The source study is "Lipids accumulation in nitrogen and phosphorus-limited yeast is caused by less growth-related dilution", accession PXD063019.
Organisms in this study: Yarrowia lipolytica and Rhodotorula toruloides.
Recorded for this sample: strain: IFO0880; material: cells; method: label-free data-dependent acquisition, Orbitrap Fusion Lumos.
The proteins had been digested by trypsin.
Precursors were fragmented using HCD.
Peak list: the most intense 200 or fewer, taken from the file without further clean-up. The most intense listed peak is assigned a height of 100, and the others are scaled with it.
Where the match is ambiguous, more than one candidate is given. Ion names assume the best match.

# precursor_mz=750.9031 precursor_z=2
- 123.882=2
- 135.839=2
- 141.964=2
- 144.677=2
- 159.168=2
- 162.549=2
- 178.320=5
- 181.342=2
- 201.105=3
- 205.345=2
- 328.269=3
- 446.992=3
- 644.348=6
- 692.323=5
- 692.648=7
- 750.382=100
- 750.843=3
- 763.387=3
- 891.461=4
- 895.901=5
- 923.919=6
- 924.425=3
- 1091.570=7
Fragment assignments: y9 = 763.387, y10 = 891.461, y12 = 1091.570, y14^2 = 644.348
Ranked matches:
1. VNPVTVQASTSAAGAK 90%
PTMs: none
Elemental formula: C63H109N19O23
Theoretical neutral mass: 1499.7944 Da
Precursor mass error: -1.8 ppm
Bonds covered: 4 of 15
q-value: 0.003
Source protein: Sorting nexin-3 (FGENESH: predicted gene_4.9, A0A0K3CCS2)
Residues: 81-96
Protein's organism: Rhodotorula toruloides
Measured neutral mass: 1499.792 Da